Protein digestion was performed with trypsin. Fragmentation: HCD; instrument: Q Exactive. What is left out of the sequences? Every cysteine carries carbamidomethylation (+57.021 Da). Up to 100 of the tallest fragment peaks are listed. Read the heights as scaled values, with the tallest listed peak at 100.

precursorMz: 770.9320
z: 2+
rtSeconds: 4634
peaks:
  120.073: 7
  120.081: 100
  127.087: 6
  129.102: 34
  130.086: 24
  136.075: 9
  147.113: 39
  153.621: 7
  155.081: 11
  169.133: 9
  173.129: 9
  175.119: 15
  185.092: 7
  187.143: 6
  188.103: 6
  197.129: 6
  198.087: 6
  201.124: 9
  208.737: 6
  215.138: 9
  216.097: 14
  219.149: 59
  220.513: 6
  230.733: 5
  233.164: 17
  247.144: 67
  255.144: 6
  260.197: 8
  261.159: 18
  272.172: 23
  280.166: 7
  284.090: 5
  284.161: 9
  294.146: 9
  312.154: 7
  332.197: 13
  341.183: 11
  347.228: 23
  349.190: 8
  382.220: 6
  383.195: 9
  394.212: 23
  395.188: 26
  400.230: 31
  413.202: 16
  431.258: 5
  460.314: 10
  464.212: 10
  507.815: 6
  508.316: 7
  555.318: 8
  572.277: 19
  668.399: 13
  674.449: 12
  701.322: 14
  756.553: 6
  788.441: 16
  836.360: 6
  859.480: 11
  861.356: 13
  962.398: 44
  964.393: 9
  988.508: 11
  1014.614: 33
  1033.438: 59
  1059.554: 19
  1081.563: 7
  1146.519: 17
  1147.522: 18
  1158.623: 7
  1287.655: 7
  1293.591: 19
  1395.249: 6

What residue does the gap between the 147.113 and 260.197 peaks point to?
The peaks are 113.084 apart, matching leucine or isoleucine (L/I) with residue mass 113.084.

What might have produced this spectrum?
(pyro)-QSITNPDKTIISIK, 99%

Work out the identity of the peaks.
129.102: y1-18; 130.086: y1-17; 147.113: y1; 260.197: y2; 284.161: a3; 294.146: b3-18; 312.154: b3; 347.228: y3; 395.188: b4-18; 413.202: b4; 460.314: y4; 507.815: y9^2; 508.316: y9^2 M+1; 674.449: y6; 1014.614: y9; 1081.563: b10

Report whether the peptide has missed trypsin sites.
Missed cleavage count: 1; located after K8.